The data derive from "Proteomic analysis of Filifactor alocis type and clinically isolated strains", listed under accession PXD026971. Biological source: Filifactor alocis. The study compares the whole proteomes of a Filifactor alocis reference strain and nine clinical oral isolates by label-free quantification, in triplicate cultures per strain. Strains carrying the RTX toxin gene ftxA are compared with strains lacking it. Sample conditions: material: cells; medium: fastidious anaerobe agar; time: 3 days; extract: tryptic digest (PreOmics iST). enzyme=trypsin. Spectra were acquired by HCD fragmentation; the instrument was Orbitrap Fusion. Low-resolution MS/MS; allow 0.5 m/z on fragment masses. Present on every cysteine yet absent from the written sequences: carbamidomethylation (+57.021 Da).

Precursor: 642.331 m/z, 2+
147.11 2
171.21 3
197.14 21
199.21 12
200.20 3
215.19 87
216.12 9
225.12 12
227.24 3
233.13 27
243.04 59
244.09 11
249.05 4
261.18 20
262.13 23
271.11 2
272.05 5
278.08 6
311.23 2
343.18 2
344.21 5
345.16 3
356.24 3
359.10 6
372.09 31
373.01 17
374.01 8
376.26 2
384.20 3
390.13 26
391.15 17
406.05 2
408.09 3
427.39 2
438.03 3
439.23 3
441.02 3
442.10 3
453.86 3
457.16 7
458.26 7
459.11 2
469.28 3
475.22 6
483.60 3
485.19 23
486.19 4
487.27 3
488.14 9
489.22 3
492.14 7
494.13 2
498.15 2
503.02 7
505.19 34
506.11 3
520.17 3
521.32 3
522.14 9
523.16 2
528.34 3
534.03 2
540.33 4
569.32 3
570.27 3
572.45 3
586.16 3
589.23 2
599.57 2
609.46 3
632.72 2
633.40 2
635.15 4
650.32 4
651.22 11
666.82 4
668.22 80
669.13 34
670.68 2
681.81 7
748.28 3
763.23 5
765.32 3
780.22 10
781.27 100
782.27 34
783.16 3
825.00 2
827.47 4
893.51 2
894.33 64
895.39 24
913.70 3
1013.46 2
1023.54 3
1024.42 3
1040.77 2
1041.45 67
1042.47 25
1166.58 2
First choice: ELFLLYNEDK (0.99)
Formula: C60H90N12O19
Intensity explained: 69%
Cleavages seen: 8 of 9
Protein match: RNA polymerase sigma-70 factor, sigma-B/F/G subfamily (HMPREF0389_01178, D6GSU1)
Residues: 29-38
Protein's organism: Filifactor alocis
Observed mass: 1282.647 Da
What each peak is: y1 at 147.11, a2 at 215.19, b2-H2O at 225.12, b2 at 243.04, y2 at 262.13, b3-H2O at 372.09, b3 at 390.13, y3 at 391.15, a4 at 475.22, b4-H2O at 485.19, b4-H2O+i at 486.19, y4-NH3 at 488.14, y4-NH3+i at 489.22, y4 at 505.19, y4+i at 506.11, y5-NH3 at 651.22, y5 at 668.22, y5+i at 669.13, y6 at 781.27, y6+i at 782.27, b7 at 893.51, y7 at 894.33, y7+i at 895.39, y8-H2O at 1023.54, y8 at 1041.45, y8+i at 1042.47